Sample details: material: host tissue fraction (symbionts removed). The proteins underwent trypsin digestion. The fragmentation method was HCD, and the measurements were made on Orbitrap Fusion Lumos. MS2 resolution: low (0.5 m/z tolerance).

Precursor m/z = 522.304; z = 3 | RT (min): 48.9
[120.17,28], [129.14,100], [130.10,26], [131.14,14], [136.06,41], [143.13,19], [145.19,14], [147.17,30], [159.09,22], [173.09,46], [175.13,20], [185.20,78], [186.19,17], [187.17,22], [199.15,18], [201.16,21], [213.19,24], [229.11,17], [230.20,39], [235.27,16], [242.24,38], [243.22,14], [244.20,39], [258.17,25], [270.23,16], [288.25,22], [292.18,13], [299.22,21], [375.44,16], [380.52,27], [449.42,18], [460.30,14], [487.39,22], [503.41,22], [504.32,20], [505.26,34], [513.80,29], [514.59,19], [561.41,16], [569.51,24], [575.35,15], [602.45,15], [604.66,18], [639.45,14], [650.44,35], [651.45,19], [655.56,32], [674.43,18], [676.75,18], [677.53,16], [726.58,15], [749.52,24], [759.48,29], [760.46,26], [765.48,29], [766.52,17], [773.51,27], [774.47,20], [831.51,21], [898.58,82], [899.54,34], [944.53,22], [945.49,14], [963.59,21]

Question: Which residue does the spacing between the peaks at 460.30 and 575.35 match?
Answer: The difference is 115.05, which corresponds to aspartate (D), residue mass 115.03.

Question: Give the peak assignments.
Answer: 147.17 y1+; 460.30 y4+; 575.35 y5+; 288.25 y5++; 898.58 y8+; 513.80 y9++; 726.58 y12++; 213.19 b2+; 129.14 y1-H2O+; 242.24 y2-H2O+; 650.44 b5-NH3+; 185.20 a2+; 136.06 Imm-Y; 651.45 b5-NH3+ isotope; 899.54 y8+ isotope

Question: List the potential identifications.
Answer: LVYYKPILDEAIK [99%]

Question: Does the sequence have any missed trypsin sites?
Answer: It has none.

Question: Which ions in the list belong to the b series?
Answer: b2.

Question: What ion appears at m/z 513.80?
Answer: What appears at m/z 513.80 is y9++, namely the last 9 residues (KPILDEAIK), charge 2+.

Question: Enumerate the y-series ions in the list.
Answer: y1, y4, y5, y8, y9 and y12.